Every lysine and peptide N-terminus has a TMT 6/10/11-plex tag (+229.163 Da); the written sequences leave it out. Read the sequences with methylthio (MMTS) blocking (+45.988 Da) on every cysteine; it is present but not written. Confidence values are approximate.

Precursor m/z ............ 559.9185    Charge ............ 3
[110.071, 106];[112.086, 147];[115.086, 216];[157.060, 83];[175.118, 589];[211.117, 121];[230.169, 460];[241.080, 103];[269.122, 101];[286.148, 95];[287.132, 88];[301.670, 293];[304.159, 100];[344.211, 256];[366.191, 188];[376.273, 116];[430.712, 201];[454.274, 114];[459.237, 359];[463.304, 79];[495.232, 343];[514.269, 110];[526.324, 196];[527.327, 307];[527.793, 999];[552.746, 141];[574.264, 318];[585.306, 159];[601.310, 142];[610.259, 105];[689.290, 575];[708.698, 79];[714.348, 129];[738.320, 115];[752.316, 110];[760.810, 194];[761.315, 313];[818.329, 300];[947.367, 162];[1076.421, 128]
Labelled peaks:
175.118: y1
304.159: y2
301.670: y5^2
366.191: y6^2
430.712: y7^2
495.232: y8^2
552.746: y9^2
610.259: y10^2
344.211: b1
459.237: b2
574.264: b3
689.290: b4
818.329: b5
947.367: b6
1076.421: b7
752.316: b11^2
286.148: y2-H2O
287.132: y2-NH3
514.269: y4-NH3
585.306: y5-NH3
714.348: y6-NH3
112.086: imm. R-NH3
230.169: tag ion
Best candidate: NDDDEEEAARER, 99%
Modified residues: only the fixed ones
Chemical formula: C62[13C]4H105N20[15N]O30
Monoisotopic mass: 1676.7441 Da
Mass error: -6.2 ppm
Bonds covered: 9 of 11
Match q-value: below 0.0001
Order not shown by the fragments: A8-R10

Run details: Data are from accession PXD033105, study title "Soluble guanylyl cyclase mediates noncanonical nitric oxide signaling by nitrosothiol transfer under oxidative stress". Species in the dataset: Mus musculus and Rattus norvegicus. Peptides were generated by digestion with trypsin. Which instrument? Q Exactive HF.